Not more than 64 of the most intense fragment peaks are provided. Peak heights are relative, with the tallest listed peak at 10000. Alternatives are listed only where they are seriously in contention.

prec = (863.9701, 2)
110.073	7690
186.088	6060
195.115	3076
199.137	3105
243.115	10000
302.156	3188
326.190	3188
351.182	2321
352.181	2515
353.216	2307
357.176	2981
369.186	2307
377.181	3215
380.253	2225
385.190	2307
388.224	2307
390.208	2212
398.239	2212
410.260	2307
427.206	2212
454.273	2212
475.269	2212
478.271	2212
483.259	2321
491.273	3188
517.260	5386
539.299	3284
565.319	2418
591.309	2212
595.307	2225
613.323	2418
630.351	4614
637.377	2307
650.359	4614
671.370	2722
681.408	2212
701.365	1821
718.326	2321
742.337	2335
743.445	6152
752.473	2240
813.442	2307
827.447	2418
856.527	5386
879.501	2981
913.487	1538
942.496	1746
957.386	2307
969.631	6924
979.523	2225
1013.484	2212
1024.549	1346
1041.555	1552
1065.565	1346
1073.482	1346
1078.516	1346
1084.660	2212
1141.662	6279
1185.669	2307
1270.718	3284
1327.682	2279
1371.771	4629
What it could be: {"ANGLTEGDILLLENVR": "99%"}
Elemental formula: C74H127N21O26; Monoisotopic mass: 1725.9261 Da; Intensity explained: 24%; Backbone bonds with an ion: 8 of 15; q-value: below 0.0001; From protein: Phosphoglycerate kinase (pgk, Q01655); Measured neutral mass: 1725.926 Da
Annotation:
mz,ion
388.22,y3
630.35,y5
743.45,y6
856.53,y7
1141.66,y10
1270.72,y11
1371.77,y12
186.09,b2
613.32,y5-NH3
357.18,LEN internal

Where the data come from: organism=Corynebacterium glutamicum ATCC 13032. Cells disrupted by bead beating; soluble proteins digested in solution with trypsin; ultrafiltered through a 10 kDa filter; nanoLC-MS/MS shotgun (DDA) and SWATH-MS on a TripleTOF 6600. Sample details: strain: ATCC 13032; genotype: wild type; material: cells; medium: glucose minimal medium; time: late exponential phase; treatment: regular iron; dose: 36 µM iron. The digestion used trypsin. Mass spectrometer used: TripleTOF 6600.